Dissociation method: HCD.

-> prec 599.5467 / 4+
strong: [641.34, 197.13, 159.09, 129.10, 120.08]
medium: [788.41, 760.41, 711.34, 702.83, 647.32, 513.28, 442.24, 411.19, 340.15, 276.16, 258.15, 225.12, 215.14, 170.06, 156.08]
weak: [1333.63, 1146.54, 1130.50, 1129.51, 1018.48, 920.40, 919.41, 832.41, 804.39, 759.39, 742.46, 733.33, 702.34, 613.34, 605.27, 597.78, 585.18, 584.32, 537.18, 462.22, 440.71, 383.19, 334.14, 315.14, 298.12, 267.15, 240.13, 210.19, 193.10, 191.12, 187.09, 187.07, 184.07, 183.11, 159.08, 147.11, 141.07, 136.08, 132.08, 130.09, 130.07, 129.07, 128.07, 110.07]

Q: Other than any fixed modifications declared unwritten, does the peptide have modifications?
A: No, none to report.

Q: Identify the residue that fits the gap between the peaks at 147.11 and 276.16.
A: Spacing 129.05 -> glutamate (E), residue mass 129.04.

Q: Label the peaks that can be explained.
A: immonium F 120.08 | internal AG 129.07 | y1-H2O 129.10 | y1-NH3 130.09 | y1 147.11 | internal DA-CO 159.08 | immonium W 159.09 | internal DA 187.07 | y3-H2O^2 187.09 | y2-H2O 258.15 | y2 276.16 | internal WQ 315.14 | internal FDA 334.14 | y7^2 440.71 | b4 442.24 | y4 462.22 | b5 513.28 | b6 584.32 | y9^2 597.78 | a7 613.34 | b7 641.34 | y10^2 647.32 | y11-H2O^2 702.34 | y11-NH3^2 702.83 | y11^2 711.34 | a8 760.41 | b8 788.41 | y12^2 804.39

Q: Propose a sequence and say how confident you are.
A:
1) GRLDAAGFWQVWQRFDADEK [confident]